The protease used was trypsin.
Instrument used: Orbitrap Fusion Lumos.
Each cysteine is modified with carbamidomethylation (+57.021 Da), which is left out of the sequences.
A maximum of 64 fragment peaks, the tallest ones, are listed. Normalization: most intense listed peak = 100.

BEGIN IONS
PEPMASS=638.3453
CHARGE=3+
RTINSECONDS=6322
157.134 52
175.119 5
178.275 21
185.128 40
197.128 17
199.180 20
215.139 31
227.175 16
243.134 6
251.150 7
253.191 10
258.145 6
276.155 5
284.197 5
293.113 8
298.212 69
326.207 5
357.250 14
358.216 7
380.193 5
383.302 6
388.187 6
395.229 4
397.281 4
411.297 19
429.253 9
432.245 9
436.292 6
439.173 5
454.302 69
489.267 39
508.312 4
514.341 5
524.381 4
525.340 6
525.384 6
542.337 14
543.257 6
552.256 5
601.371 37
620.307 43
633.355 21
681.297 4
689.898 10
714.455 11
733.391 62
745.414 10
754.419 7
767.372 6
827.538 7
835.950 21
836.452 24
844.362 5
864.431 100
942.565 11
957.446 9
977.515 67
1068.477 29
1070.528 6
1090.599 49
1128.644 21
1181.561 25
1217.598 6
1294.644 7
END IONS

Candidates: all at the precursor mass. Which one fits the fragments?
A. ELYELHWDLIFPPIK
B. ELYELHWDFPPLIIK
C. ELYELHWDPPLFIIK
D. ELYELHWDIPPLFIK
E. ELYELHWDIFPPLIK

Candidate A.

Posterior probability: 99%
Peak labels: 215.139 (a(2)), 243.134 (b(2)), 357.250 (y(3)), 380.193 (int ELH), 388.187 (b(3)-H2O), 436.292 (y(4)-H2O), 439.173 (int HWD), 454.302 (y(4)), 543.257 (int YELH), 552.256 (int LHWD), 601.371 (y(5)), 633.355 (y(10)^2+), 689.898 (y(11)^2+), 714.455 (y(6)), 745.414 (y(12)-H2O^2+), 754.419 (y(12)^2+), 767.372 (b(6)-H2O), 827.538 (y(7)), 835.950 (y(13)^2+), 836.452 (y(13)^2+ isotope), 942.565 (y(8)), 1068.477 (b(8)-H2O), 1128.644 (y(9)), 1181.561 (b(9)-H2O), 1294.644 (b(10)-H2O)